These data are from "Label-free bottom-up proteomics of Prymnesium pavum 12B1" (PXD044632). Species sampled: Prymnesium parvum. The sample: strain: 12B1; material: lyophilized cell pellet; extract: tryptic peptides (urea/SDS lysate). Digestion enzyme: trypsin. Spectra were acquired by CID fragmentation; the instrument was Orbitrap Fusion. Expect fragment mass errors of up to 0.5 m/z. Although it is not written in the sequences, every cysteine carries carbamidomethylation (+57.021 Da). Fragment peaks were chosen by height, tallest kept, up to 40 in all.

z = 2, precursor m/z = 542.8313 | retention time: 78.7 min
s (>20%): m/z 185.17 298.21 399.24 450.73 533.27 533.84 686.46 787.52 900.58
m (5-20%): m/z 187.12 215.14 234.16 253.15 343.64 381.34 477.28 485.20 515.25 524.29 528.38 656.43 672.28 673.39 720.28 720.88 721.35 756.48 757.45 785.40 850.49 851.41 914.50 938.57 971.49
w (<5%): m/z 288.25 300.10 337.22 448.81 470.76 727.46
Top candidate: IAITPIDTLK
Estimated confidence: very high, 99%
Mods: none | Formula: C50H89N11O15 | Mass error: -5.4 ppm | Intensity explained: 69% | Bonds covered: 5 of 9
Assignments: 185.17 b2 | 298.21 b3 | 343.64 y6 2+ | 381.34 b4-H2O | 399.24 b4 | 450.73 y8 2+ | 477.28 y9-H2O 2+ | 533.84 prec-H2O 2+ | 686.46 y6 | 787.52 y7 | 900.58 y8 | 938.57 b9 | 971.49 y9